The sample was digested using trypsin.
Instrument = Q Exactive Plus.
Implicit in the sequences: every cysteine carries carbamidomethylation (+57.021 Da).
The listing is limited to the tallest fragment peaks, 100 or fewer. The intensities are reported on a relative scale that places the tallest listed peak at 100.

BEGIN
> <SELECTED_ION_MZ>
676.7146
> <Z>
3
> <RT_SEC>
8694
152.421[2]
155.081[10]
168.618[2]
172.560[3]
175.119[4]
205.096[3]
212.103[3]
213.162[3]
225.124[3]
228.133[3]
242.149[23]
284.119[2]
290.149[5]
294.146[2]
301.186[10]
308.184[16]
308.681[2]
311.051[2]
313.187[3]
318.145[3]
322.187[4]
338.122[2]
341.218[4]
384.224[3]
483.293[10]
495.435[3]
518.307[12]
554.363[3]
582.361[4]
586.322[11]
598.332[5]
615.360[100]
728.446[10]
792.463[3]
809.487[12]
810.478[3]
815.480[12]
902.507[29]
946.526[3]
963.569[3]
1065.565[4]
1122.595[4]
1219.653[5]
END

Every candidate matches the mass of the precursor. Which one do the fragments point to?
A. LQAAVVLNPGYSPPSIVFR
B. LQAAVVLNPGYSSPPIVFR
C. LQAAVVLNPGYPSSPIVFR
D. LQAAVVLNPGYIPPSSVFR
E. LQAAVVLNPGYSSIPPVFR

Option E: LQAAVVLNPGYSSIPPVFR. b and y ions matched to peaks: 14 for A, 15 for B, 13 for C, 13 for D and 18 for E.

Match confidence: 99%
Peak assignments: 175.119 (y1); 322.187 (y2); 518.307 (y4); 615.360 (y5); 308.184 (y5²⁺); 728.446 (y6); 815.480 (y7); 902.507 (y8); 1065.565 (y9); 1122.595 (y10); 1219.653 (y11); 242.149 (b2); 313.187 (b3); 384.224 (b4); 483.293 (b5); 582.361 (b6); 809.487 (b8); 963.569 (b10); 598.332 (y5-NH3); 225.124 (b2-NH3); 792.463 (b8-NH3); 554.363 (a6); 155.081 (int. PG); 212.103 (int. NP); 213.162 (int. VL); 228.133 (int. LN); 318.145 (int. PGY); 341.218 (int. AAVV)